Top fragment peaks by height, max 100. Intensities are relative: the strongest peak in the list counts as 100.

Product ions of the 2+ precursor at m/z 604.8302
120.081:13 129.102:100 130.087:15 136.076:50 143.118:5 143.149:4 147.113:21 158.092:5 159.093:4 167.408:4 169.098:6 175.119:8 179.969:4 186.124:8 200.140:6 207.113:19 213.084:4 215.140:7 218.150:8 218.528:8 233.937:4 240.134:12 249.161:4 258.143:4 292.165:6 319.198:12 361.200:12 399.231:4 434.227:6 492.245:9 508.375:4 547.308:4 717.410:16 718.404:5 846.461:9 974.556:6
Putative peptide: AYKEIGLDTAK, 99%
Formula: C54H89N13O18 | Intensity explained: 73% | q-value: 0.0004 | Neutral mass: 1207.646 Da | Stretches of unproven order: A1-Y2, I5-G6
What each peak is: 147.113 y1+ | 218.150 y2+ | 319.198 y3+ | 434.227 y4+ | 547.308 y5+ | 717.410 y7+ | 846.461 y8+ | 974.556 y9+ | 492.245 b4+ | 129.102 y1-H2O+ | 130.087 y1-NH3+ | 200.140 y2-H2O+ | 207.113 a2+ | 240.134 KE-H2O internal | 258.143 KE internal | 292.165 YK internal | 136.076 imm(Y)

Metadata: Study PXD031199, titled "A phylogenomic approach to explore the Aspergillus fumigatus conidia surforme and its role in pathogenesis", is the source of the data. Sample conditions: material: conidial surface peptides (trypsin shaving); medium: potato dextrose agar. For digestion, trypsin was used. The mass spectrometer used for acquisition was Q Exactive HF.